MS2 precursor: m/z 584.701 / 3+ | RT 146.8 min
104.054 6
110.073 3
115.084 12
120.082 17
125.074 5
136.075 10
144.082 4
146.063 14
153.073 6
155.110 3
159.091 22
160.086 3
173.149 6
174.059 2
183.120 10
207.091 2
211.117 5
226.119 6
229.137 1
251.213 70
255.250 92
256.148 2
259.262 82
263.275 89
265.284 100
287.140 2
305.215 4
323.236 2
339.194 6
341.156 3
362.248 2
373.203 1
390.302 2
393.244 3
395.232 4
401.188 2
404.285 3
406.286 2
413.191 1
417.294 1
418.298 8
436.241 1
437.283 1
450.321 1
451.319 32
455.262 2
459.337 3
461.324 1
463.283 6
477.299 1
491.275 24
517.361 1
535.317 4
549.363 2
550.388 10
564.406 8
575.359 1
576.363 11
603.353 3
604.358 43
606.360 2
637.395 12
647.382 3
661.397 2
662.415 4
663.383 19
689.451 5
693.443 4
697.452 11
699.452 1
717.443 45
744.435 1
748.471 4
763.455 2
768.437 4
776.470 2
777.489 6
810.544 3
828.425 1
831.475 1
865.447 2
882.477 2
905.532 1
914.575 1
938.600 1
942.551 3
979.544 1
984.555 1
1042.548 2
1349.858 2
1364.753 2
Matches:
  (tmtpro)-GELLPQIFVK(tmtpro) - 0.99
Modifications: a TMTpro tag on the N-terminus and a TMTpro tag on K10; Molecular formula: C71[13C]14H140N14[15N]4O20; Calculated mass: 1751.0842 Da; Explained intensity: 23%; Specificity: one end was not made by the enzyme; Order taken from the database: G1-E2
Ion assignments: 451.319 -> y1, 550.388 -> y2, 697.452 -> y3, 810.544 -> y4, 938.600 -> y5, 491.275 -> b2, 604.358 -> b3, 717.443 -> b4, 942.551 -> b6, 463.283 -> a2, 576.363 -> a3, 689.451 -> a4, 120.082 -> imm. F, 305.215 -> tag ion

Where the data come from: Species sampled: Cricetulus griseus. Protease: trypsin. The spectra were recorded on timsTOF Pro.